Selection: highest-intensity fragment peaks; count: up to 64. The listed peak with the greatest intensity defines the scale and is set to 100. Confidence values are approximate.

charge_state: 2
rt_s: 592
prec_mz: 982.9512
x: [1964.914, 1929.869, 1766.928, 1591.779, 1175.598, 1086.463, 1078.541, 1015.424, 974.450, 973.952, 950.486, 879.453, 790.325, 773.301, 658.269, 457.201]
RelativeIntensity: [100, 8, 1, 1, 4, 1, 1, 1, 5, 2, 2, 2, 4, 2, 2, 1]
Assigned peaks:
y9: 879.453
y10 +A: 950.486
y11 +Q: 1078.541
y12 +P: 1175.598
y16: 1591.779
b8: 790.325
b10 +PQ: 1015.424
b11 +A: 1086.463
b5-18: 457.201
b7-18: 658.269
b8-17: 773.301
precursor-18^2: 973.952
precursor-17^2: 974.450
precursor: 1964.914
Top candidate: SNTATSNNPQASSTTGATVR (confidence 90%)
Elemental formula: C76H129N27O34
Calculated monoisotopic mass: 1963.9195 Da
Mass error: -16.1 ppm
Bond coverage: 5 of 19
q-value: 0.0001
Organism: Periconia digitata
Stretches of unproven order: S1-A4, T5-N8, S12-R20

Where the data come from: Material from Periconia digitata was analysed. Sample conditions: strain: Y3 (CNCM I-4278); material: mycelium. The peptides come from proteins digested with trypsin. Which instrument? timsTOF Pro.